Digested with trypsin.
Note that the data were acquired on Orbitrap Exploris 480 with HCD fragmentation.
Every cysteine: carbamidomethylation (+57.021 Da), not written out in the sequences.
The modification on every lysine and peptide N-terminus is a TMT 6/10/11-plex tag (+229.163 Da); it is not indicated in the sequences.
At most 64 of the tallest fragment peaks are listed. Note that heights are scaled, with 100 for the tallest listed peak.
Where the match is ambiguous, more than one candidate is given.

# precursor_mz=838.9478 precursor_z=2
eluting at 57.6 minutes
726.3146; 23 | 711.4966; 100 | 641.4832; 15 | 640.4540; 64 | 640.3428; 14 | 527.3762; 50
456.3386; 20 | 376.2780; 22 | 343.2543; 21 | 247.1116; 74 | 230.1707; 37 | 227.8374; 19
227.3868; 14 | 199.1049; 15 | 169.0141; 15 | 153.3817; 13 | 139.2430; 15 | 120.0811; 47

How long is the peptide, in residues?
13 residues.

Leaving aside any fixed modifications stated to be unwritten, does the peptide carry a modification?
No modifications to list.

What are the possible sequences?
ILALAPTFEMNPM
Probability correct: 0.99

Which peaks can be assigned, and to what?
120.0811: Imm-F
230.1707: tag ion
247.1116: y2
343.2543: b1
456.3386: b2
527.3762: b3
640.4540: b4
711.4966: b5

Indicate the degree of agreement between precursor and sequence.
The theoretical value, m/z 838.9513, yields a relative error of -4.2 ppm.

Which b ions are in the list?
b1, b2, b3, b4 and b5.

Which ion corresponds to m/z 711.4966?
Ion: b5. m/z: 711.4966. Corresponds to the first 5 residues (ILALA), charge 1+.